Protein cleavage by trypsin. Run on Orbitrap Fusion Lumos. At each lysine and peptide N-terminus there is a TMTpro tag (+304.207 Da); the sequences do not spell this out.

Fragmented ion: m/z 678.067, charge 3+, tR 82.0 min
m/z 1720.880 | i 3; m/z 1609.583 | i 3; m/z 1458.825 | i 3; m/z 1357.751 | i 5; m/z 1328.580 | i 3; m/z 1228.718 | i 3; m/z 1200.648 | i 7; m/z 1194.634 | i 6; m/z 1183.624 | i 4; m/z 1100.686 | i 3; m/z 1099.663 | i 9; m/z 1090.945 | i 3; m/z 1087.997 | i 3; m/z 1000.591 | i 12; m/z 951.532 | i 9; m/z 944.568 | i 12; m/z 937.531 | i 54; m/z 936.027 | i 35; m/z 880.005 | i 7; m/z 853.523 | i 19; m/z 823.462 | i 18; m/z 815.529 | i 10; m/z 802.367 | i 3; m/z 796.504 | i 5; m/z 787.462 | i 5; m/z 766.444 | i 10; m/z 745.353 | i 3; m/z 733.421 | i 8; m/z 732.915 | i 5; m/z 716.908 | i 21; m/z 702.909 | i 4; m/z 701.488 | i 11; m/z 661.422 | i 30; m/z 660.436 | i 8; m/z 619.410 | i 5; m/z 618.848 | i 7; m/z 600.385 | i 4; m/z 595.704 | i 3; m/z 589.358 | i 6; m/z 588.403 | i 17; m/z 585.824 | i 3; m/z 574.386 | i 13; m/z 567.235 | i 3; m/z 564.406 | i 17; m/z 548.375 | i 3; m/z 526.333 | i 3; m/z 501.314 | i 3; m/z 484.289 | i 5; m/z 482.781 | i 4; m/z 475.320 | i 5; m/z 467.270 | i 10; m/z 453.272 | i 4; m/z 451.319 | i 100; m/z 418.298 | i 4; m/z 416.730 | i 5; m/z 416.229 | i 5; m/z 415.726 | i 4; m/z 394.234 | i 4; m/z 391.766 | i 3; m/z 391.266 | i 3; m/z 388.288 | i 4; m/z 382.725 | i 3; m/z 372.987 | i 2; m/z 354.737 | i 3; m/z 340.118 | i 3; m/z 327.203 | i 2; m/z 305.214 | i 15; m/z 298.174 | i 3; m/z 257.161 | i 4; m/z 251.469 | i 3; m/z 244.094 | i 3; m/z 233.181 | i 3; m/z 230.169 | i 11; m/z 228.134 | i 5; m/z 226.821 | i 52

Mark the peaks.
501.31  y_4
600.39  y_5 +V
796.50  y_7 +PV
853.52  y_8 +G
1000.59  y_9 +F
1099.66  y_10 +V
1228.72  y_11 +E
1357.75  y_12 +E
418.30  b_1 +L
467.27  b_5^2+
618.85  b_8^2+ +VFG
716.91  b_10^2+ +PV
766.44  b_11^2+ +V
823.46  b_12^2+ +N
880.01  b_13^2+ +L
257.16  y_2-NH3
484.29  y_4-NH3
787.46  b_4-NH3
394.23  b_4-NH3^2+
327.20  int. VNL
305.21  cleaved tag

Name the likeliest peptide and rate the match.
LTREEVFGPVVNLVR (99%)

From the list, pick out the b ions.
b1, b5, b8, b10, b11, b12 and b13.

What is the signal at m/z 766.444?
The ion at m/z 766.444 is b_11^2+, corresponding to the first 11 residues (LTREEVFGPVV), charge 2+.